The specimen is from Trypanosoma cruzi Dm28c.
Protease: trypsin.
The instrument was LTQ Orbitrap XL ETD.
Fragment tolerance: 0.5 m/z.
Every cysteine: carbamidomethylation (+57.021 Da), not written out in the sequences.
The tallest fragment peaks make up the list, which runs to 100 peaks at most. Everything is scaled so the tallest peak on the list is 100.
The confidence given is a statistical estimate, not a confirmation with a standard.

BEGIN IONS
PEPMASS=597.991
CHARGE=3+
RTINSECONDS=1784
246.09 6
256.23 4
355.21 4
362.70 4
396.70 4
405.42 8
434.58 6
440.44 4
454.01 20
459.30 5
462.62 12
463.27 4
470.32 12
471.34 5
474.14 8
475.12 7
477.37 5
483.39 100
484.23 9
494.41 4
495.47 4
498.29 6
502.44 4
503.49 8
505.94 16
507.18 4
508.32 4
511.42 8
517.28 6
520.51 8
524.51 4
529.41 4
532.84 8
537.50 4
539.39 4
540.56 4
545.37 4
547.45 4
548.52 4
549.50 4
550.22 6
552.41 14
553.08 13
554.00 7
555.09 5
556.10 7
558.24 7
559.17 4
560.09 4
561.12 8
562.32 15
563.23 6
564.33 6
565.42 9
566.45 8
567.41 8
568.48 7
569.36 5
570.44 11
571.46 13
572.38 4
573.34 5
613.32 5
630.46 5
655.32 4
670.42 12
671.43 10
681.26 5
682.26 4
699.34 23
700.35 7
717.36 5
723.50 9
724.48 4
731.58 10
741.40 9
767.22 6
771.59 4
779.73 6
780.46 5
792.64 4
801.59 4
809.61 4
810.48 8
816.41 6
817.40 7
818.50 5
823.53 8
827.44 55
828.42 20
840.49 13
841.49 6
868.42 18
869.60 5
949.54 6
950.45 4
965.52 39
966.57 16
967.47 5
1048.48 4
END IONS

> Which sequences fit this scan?
1. RSPEQTKPPTPPESIK (confidence 99%)

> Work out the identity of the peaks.
462.62 is b8 2+, 470.32 is b4, 471.34 is b4 iso1, 483.39 is y9 2+, 573.34 is y5, 670.42 is y6, 699.34 is b6, 700.35 is b6 iso1, 723.50 is b13 2+, 823.53 is b15 2+, 827.44 is b7, 828.42 is b7 iso1, 868.42 is y8, 869.60 is y8 iso1, 965.52 is y9, 966.57 is y9 iso1

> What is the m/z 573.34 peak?
The identity of the m/z 573.34 peak is y5: the last 5 residues (PESIK), charge 1+.

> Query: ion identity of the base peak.
The ion y9 2+ gives the peak at m/z 483.39; it corresponds to the last 9 residues (PPTPPESIK), charge 2+.

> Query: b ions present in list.
b4, b6, b7, b8, b13 and b15.